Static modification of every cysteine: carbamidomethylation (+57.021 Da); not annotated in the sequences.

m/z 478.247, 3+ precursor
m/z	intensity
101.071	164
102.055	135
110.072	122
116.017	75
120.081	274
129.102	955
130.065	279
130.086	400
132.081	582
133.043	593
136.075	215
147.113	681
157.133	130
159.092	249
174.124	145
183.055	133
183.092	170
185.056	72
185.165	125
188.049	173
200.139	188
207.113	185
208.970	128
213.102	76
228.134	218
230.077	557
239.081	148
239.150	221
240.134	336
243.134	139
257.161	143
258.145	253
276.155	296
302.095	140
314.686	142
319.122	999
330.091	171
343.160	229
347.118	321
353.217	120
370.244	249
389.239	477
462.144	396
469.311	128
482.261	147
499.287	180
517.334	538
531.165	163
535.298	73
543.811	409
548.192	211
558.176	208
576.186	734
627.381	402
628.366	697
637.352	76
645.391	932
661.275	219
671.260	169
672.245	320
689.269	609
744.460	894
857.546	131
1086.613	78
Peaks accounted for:
* 101.071 = immonium Q
* 102.055 = immonium E
* 129.102 = y1-H2O
* 130.086 = y1-NH3
* 133.043 = a1
* 147.113 = y1
* 159.092 = immonium W
* 200.139 = internal-NL-CO
* 228.134 = internal-NL
* 230.077 = internal-DN
* 243.134 = internal-LE
* 257.161 = internal-QK
* 258.145 = y2-H2O
* 276.155 = y2
* 314.686 = y5-NH3²⁺
* 319.122 = a2
* 343.160 = internal-DNL
* 347.118 = b2
* 370.244 = internal-QKL
* 389.239 = y3
* 462.144 = b3
* 469.311 = internal-LVQK
* 499.287 = internal-QKLE
* 517.334 = y4
* 535.298 = y9-NH3²⁺
* 543.811 = y9²⁺
* 548.192 = a4
* 558.176 = b4-H2O
* 576.186 = b4
* 627.381 = y5-H2O
* 628.366 = y5-NH3
* 645.391 = y5
* 661.275 = a5
* 671.260 = b5-H2O
* 672.245 = b5-NH3
* 689.269 = b5
* 744.460 = y6
* 857.546 = y7
* 1086.613 = y9
First choice: CWDNLVQKLEK
Reliability: 99%
Lower-ranked matches: none close
Modified residues: only the fixed ones; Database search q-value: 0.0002; Protein: Dystrophin (DMD, P11532); Species: Homo sapiens; Precursor neutral mass: 1431.719 Da; Stretches of unproven order: C1-W2

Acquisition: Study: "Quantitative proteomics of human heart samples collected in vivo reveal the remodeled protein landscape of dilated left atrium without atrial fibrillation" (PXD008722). The specimen is from Homo sapiens. The sample: material: right atrium biopsy; clinical group: mitral valve regurgitation; fraction: 9. Proteolysis: trypsin. Instrument and fragmentation method: Q Exactive, HCD.